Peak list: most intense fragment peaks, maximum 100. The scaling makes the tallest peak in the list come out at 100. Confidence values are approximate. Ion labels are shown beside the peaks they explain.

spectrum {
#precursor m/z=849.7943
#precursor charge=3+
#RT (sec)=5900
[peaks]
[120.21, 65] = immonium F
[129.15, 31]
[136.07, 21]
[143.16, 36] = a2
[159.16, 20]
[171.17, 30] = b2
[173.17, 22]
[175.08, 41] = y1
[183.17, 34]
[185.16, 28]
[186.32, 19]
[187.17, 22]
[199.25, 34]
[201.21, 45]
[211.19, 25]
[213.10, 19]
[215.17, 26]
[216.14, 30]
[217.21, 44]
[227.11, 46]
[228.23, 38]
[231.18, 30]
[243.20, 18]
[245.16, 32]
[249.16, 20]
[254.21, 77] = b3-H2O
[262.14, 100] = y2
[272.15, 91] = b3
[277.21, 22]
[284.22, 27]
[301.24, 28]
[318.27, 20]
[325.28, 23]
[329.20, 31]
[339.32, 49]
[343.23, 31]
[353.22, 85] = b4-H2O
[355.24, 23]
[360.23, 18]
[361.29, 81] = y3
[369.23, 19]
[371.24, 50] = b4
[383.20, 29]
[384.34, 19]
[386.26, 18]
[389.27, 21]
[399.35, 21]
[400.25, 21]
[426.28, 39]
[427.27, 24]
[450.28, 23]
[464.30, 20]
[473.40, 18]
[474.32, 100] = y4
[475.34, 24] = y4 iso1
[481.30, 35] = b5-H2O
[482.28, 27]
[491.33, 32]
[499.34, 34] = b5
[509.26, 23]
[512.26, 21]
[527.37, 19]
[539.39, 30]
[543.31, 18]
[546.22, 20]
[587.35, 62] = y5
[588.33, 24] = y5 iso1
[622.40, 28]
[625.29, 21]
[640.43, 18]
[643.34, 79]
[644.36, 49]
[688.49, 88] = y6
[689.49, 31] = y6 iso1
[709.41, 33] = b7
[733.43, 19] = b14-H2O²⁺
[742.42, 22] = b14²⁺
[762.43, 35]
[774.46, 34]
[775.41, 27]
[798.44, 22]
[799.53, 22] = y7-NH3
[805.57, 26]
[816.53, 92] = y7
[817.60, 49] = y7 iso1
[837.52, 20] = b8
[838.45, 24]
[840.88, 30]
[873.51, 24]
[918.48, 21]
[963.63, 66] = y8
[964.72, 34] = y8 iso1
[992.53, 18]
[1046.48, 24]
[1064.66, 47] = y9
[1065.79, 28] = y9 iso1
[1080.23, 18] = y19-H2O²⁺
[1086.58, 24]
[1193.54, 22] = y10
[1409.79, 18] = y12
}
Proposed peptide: GITVQPIQSTISEETFQTLLVSR (0.99)
PTMs: none; Elemental formula: C112H187N29O38; Calculated monoisotopic mass: 2546.3592 Da; Share of listed intensity explained: 46%; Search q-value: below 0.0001; Observed mass: 2546.361 Da

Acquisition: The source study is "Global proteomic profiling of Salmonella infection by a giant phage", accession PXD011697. Taxonomy: Salmonella phage SPN3US. Digestion of the proteins employed trypsin. The measurements were made on Orbitrap Fusion Lumos. Fragment masses are of low resolution, good to about 0.5 m/z.